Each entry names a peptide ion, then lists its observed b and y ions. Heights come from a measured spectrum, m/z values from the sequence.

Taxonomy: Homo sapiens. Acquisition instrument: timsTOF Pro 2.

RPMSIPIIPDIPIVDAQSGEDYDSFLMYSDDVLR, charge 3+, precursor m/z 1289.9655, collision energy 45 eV
(867.421 100.0)[y7] (1070.462 94.5)[y18²⁺] (617.355 83.4)[b11²⁺] (1435.718 76.4)[b26²⁺] (1123.080 72.5)[b21²⁺] (617.325 71.6)[y5] (1105.981 66.9)[y19²⁺] (502.298 65.3)[y4] (585.318 61.4)[b5] (665.881 60.6)[b12²⁺]
(1480.679 55.9)[y26²⁺] (908.539 52.7)[b8] (704.357 52.0)[y6] (472.234 48.0)[b4] (503.299 48.0)[b9²⁺] (1111.545 44.9)[y9] (1065.567 40.2)[b20²⁺] (1233.702 38.6)[b11] (1305.641 37.0)[b24²⁺] (1204.612 34.6)[b22²⁺]
(929.019 31.5)[b17²⁺] (795.455 30.7)[b7] (829.471 28.3)[b15²⁺] (998.461 28.3)[y8]

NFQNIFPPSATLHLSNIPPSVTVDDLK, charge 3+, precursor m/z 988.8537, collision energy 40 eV
(764.373 100.0)[b6] (973.520 73.7)[y9] (834.431 72.9)[b15²⁺] (925.007 63.1)[y17²⁺] (617.304 49.6)[b5] (1174.628 49.6)[y22²⁺] (1183.657 41.4)[y11] (1101.094 6.8)[y21²⁺]

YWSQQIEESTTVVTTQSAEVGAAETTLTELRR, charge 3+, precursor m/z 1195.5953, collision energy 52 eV
(806.383 100.0)[b6] (595.330 54.8)[y10²⁺] (693.299 53.5)[b5] (916.479 53.1)[y17²⁺] (852.450 52.7)[y16²⁺] (708.894 47.7)[y13²⁺] (808.934 44.4)[y15²⁺] (659.360 44.0)[y12²⁺] (935.426 39.8)[b7] (1261.159 39.8)[y24²⁺]
(350.150 39.0)[b2] (1017.527 38.6)[y19²⁺] (967.003 37.8)[y18²⁺] (1067.061 34.0)[y20²⁺] (565.241 31.5)[b4] (773.415 27.0)[y14²⁺] (1116.595 26.6)[y21²⁺] (1390.201 25.7)[y26²⁺] (1325.680 24.9)[y25²⁺] (1167.119 24.5)[y22²⁺]
(1064.468 21.6)[b8] (1317.712 20.3)[y12] (1446.743 17.8)[y27²⁺] (444.304 16.6)[y3] (1510.773 14.9)[y28²⁺] (1452.664 9.1)[b12]

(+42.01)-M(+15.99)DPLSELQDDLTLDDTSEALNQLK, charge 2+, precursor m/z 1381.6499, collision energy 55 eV
(844.376 100.0)[b7] (602.249 83.8)[b5] (1118.569 82.3)[y10] (686.420 71.5)[y6] (1087.461 66.9)[b9] (1346.680 65.4)[y12] (902.494 64.6)[y8] (731.292 63.1)[b6] (388.255 60.8)[y3] (402.133 60.8)[b3]
(1447.728 59.2)[y13] (515.217 56.9)[b4] (615.382 50.8)[y5] (815.462 49.2)[y7] (1233.596 46.1)[y11] (502.298 37.7)[y4] (1202.488 36.9)[b10] (1416.620 36.2)[b12] (972.434 34.6)[b8] (260.197 17.7)[y2]
(1315.572 16.1)[b11] (1003.542 6.9)[y9]

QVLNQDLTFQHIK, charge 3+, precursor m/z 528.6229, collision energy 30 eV
(336.695 100.0)[y5²⁺] (501.274 86.5)[y8²⁺] (260.197 81.5)[y2] (455.261 74.5)[b4] (525.314 71.6)[y4] (565.304 58.9)[y9²⁺] (397.256 50.3)[y3] (672.383 45.4)[y5] (698.347 43.3)[b6] (773.430 40.4)[y6]
(886.515 38.3)[y7] (1129.600 34.7)[y9] (1001.541 17.0)[y8]

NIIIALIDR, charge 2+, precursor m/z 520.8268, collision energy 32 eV
(813.519 100.0)[y7] (700.435 58.0)[y6] (587.351 27.1)[y5] (516.314 19.6)[y4] (403.230 14.7)[y3] (341.218 12.9)[b3] (228.134 8.2)[b2] (454.302 8.1)[b4] (525.340 7.3)[b5] (290.146 7.2)[y2]
(926.603 4.9)[y8]

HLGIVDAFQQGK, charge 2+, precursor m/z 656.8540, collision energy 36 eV
(706.388 100.0)[b7] (1062.558 75.6)[y10] (635.351 59.7)[b6] (251.150 58.5)[b2] (607.320 57.4)[y5] (308.172 56.8)[b3] (1109.574 55.1)[b10] (332.193 54.0)[y3] (460.251 52.8)[y4] (678.357 47.2)[y6]
(1166.595 44.3)[b11] (793.384 40.3)[y7] (892.452 36.4)[y8] (981.515 31.8)[b9] (1175.642 31.2)[y11] (520.324 27.3)[b5] (853.457 27.3)[b8] (421.256 23.3)[b4] (1005.536 23.3)[y9]

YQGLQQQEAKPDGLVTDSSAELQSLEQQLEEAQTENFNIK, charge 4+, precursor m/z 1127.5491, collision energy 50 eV
(661.815 100.0)[y11²⁺] (374.240 82.3)[y3] (764.394 77.7)[y6] (1287.620 67.7)[b24²⁺] (993.500 53.9)[y8] (1064.537 49.2)[y9] (828.423 47.7)[b15²⁺] (462.235 44.6)[b4] (1075.024 43.8)[y18²⁺] (1193.580 42.3)[y10]
(1386.665 39.2)[b12] (865.441 37.7)[y7] (1536.741 36.9)[b28²⁺] (1435.706 34.6)[y12] (635.351 6.9)[y5]

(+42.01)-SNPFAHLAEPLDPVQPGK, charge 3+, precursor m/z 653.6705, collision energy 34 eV
(625.367 100.0)[y6] (313.187 43.3)[y6²⁺] (475.769 39.4)[y9²⁺] (858.459 34.2)[y16²⁺] (1334.638 34.2)[b12] (370.701 31.9)[y7²⁺] (950.531 31.9)[y9] (736.399 31.3)[y14²⁺] (809.933 28.3)[y15²⁺] (429.246 28.0)[y4]
(1009.474 28.0)[b9] (740.394 27.4)[y7] (880.431 25.4)[b8] (1079.573 24.1)[y10] (696.310 21.8)[b6] (1150.610 21.5)[y11] (853.478 18.6)[y8] (301.187 17.9)[y3] (488.214 7.2)[b4] (809.394 5.9)[b7]

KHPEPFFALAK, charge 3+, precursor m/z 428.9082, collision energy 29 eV
(549.340 100.0)[y5] (736.378 49.5)[b6] (218.150 48.8)[y2] (793.461 44.0)[y7] (266.161 36.9)[b2] (368.692 32.4)[b6²⁺] (492.257 31.7)[b4] (696.408 31.4)[y6] (402.271 30.4)[y4] (883.446 29.7)[b7]
(363.214 25.2)[b3] (331.234 19.1)[y3] (954.483 16.0)[b8] (589.309 15.0)[b5] (1019.556 7.8)[y9]

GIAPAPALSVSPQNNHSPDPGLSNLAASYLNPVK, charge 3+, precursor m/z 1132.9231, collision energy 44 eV
(691.414 100.0)[b8] (410.240 89.6)[b5] (778.446 80.8)[b9] (339.203 63.4)[b4] (1353.678 60.4)[y26²⁺] (962.531 55.8)[y9] (777.905 51.8)[b16²⁺] (927.461 51.8)[b19²⁺] (1218.119 49.4)[b25²⁺] (1446.795 48.8)[y14]
(891.493 44.8)[y8] (1410.220 43.0)[y27²⁺] (1061.040 40.1)[b22²⁺] (1217.111 37.8)[y23²⁺] (1494.265 36.0)[y29²⁺] (877.514 35.5)[b10] (820.456 33.1)[y7] (878.467 32.6)[y17²⁺] (242.150 31.4)[b3] (821.421 31.4)[b17²⁺]
(964.546 30.8)[b11] (1578.310 29.7)[y31²⁺] (507.293 29.1)[b6] (1189.658 29.1)[y11] (578.330 22.7)[b7] (1260.628 6.4)[y24²⁺] (1310.162 6.4)[y25²⁺] (772.428 5.2)[y15²⁺]

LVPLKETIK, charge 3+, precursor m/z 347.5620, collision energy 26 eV
(618.382 100.0)[y5] (731.466 75.1)[y6] (361.245 71.4)[y3] (414.763 65.8)[y7²⁺] (260.197 54.6)[y2] (680.434 45.3)[b6] (490.287 41.0)[y4] (828.519 39.7)[y7]